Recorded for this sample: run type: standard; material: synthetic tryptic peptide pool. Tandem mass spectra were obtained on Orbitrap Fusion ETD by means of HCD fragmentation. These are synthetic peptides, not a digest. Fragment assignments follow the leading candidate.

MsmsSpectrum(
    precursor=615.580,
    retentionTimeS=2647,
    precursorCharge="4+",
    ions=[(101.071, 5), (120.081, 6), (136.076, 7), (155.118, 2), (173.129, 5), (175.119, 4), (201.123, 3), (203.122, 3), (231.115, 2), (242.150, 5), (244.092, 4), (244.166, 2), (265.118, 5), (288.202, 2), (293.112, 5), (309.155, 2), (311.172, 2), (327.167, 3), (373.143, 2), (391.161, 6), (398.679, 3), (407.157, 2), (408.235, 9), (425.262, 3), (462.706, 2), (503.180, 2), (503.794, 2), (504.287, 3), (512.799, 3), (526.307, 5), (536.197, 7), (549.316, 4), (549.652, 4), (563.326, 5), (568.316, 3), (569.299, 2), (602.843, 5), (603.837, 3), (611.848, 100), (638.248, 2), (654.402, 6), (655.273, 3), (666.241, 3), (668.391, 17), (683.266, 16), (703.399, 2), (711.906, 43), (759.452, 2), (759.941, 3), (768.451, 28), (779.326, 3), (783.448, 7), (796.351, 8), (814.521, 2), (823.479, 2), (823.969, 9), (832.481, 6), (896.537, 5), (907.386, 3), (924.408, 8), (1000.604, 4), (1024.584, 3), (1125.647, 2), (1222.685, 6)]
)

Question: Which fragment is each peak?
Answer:
- 175.119: y_1
- 288.202: y_2
- 425.262: y_3
- 526.307: y_4
- 654.402: y_5
- 783.448: y_6
- 896.537: y_7
- 1024.584: y_8
- 512.799: y_8^2
- 1125.647: y_9
- 563.326: y_9^2
- 1222.685: y_10
- 611.848: y_10^2
- 408.235: y_10^3
- 668.391: y_11^2
- 711.906: y_12^2
- 768.451: y_13^2
- 832.481: y_14^2
- 293.112: b_2
- 407.157: b_3
- 536.197: b_4
- 683.266: b_5
- 796.351: b_6
- 924.408: b_7
- 503.794: y_8-H2O^2
- 504.287: y_8-NH3^2
- 602.843: y_10-H2O^2
- 703.399: y_12-NH3^2
- 759.452: y_13-H2O^2
- 759.941: y_13-NH3^2
- 823.479: y_14-H2O^2
- 823.969: y_14-NH3^2
- 666.241: b_5-NH3
- 779.326: b_6-NH3
- 907.386: b_7-NH3
- 265.118: a_2
- 655.273: a_5
- 173.129: LS-CO internal
- 201.123: LS internal
- 242.150: LQ internal
- 244.092: EN internal
- 309.155: PTQ-H2O internal
- 327.167: PTQ internal
- 391.161: NEF internal
- 569.299: PTQLE internal
- 101.071: immonium Q
- 120.081: immonium F
- 136.076: immonium Y

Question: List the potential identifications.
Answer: YENEFLQLSLPTQLEKTHIR (firm, 99%)

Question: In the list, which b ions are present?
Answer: b2, b3, b4, b5, b6 and b7.

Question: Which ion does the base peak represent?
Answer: The ion y_10^2 accounts for m/z 611.848: the last 10 residues (PTQLEKTHIR), charge 2+.

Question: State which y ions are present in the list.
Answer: y1, y2, y3, y4, y5, y6, y7, y8, y9, y10, y11, y12, y13 and y14.

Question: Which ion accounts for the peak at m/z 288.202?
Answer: m/z 288.202 is labelled y_2, which refers to the last 2 residues (IR), charge 1+.